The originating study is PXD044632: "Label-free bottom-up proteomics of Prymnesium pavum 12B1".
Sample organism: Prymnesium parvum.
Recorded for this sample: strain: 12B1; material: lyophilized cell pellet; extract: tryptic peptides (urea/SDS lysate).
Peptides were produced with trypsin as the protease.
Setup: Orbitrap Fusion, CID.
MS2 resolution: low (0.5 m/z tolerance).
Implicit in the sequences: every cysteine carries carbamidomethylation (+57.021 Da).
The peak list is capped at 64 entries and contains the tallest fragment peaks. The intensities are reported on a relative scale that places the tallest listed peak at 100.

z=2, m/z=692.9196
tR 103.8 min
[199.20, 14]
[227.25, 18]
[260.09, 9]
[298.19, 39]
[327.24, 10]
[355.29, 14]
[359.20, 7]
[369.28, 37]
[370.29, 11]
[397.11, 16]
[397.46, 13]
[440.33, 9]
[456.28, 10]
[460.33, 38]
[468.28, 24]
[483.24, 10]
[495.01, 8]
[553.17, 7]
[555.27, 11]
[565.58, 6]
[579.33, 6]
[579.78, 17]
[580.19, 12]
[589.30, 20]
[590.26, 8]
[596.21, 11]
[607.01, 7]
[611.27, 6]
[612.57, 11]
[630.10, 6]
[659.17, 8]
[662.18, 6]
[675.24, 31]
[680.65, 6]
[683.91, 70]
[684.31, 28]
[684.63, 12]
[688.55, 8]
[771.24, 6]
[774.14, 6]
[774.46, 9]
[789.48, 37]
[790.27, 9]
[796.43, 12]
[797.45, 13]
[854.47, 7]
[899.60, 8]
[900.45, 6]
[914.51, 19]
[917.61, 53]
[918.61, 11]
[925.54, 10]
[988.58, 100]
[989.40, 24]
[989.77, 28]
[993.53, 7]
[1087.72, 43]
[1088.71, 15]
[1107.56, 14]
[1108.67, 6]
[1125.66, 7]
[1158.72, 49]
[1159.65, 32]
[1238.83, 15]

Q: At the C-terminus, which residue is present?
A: It is lysine (K).

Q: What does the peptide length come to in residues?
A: Residue count: 13.

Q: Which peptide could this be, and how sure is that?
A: ILAVAQTVETVLK
Conf.: 0.99

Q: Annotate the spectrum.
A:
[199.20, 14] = a2
[227.25, 18] = b2
[260.09, 9] = y2
[298.19, 39] = b3
[327.24, 10] = none
[355.29, 14] = none
[359.20, 7] = y3
[369.28, 37] = a4
[370.29, 11] = none
[397.11, 16] = b4
[397.46, 13] = none
[440.33, 9] = a5
[456.28, 10] = none
[460.33, 38] = y4
[468.28, 24] = b5
[483.24, 10] = none
[495.01, 8] = y9 2+
[553.17, 7] = none
[555.27, 11] = none
[565.58, 6] = none
[579.33, 6] = b6-NH3
[579.78, 17] = y11 2+
[580.19, 12] = none
[589.30, 20] = y5
[590.26, 8] = y5 13C
[596.21, 11] = b6
[607.01, 7] = none
[611.27, 6] = none
[612.57, 11] = none
[630.10, 6] = none
[659.17, 8] = none
[662.18, 6] = none
[675.24, 31] = none
[680.65, 6] = none
[683.91, 70] = precursor-H2O 2+
[684.31, 28] = none
[684.63, 12] = none
[688.55, 8] = y6
[771.24, 6] = none
[774.14, 6] = none
[774.46, 9] = none
[789.48, 37] = y7
[790.27, 9] = none
[796.43, 12] = b8
[797.45, 13] = none
[854.47, 7] = none
[899.60, 8] = y8-H2O
[900.45, 6] = none
[914.51, 19] = none
[917.61, 53] = y8
[918.61, 11] = y8 13C
[925.54, 10] = b9
[988.58, 100] = y9
[989.40, 24] = y9 13C
[989.77, 28] = none
[993.53, 7] = none
[1087.72, 43] = y10
[1088.71, 15] = y10 13C
[1107.56, 14] = b11-H2O
[1108.67, 6] = none
[1125.66, 7] = b11
[1158.72, 49] = y11
[1159.65, 32] = y11 13C
[1238.83, 15] = b12

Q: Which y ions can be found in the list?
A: y2, y3, y4, y5, y6, y7, y8, y9, y10 and y11.

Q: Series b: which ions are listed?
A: b2, b3, b4, b5, b6, b8, b9, b11 and b12.